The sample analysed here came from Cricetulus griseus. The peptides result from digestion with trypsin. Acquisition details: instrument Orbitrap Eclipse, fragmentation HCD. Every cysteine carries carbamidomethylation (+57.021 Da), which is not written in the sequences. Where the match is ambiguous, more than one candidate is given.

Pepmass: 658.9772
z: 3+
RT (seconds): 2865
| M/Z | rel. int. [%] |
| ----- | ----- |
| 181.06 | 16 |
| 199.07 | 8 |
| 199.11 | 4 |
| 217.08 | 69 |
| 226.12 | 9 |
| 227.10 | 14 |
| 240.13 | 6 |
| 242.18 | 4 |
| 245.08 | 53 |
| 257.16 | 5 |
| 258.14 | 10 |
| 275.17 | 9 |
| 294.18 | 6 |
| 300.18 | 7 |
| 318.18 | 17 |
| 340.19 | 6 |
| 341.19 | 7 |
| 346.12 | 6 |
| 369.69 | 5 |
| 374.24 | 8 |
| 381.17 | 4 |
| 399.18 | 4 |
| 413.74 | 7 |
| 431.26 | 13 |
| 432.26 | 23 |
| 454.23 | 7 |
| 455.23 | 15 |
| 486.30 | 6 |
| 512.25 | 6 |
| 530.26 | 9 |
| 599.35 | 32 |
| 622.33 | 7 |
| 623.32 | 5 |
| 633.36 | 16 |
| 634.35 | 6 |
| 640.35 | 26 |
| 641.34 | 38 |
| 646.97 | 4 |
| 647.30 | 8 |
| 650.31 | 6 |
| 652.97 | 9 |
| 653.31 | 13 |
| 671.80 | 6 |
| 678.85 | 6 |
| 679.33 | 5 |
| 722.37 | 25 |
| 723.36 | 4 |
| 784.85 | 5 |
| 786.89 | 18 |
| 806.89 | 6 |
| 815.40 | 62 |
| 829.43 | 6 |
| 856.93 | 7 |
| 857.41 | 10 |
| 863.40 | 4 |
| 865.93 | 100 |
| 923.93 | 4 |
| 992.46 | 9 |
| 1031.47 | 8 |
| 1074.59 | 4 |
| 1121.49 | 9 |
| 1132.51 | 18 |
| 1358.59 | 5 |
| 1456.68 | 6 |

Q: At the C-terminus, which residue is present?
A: Lysine, symbol K.

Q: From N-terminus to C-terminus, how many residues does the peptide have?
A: Its length is 17 residues.

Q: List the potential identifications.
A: DETGESLREETEPQVQK, probability 0.99

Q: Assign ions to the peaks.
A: {"int(EP-CO)": 199.11, "a2+": 217.08, "int(PQ)": 226.12, "int(EP)": 227.10, "b2+": 245.08, "y2-H2O+": 257.16, "y2-NH3+": 258.14, "y2+": 275.17, "y5++": 300.18, "b3+": 346.12, "y3+": 374.24, "int(EPQV)": 454.23, "y5+": 599.35, "parent-H2O+++": 652.97, "y12++": 722.37, "y13++": 786.89, "y14-NH3++": 806.89, "y14++": 815.40, "y7+": 829.43, "y15-H2O++": 856.93, "y15-NH3++": 857.41, "y15++": 865.93}

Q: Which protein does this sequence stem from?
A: tRNA (guanine(6)-N(2))-methyltransferase THUMP3 (Thumpd3, A0A8C2QP91), residues 210 to 226.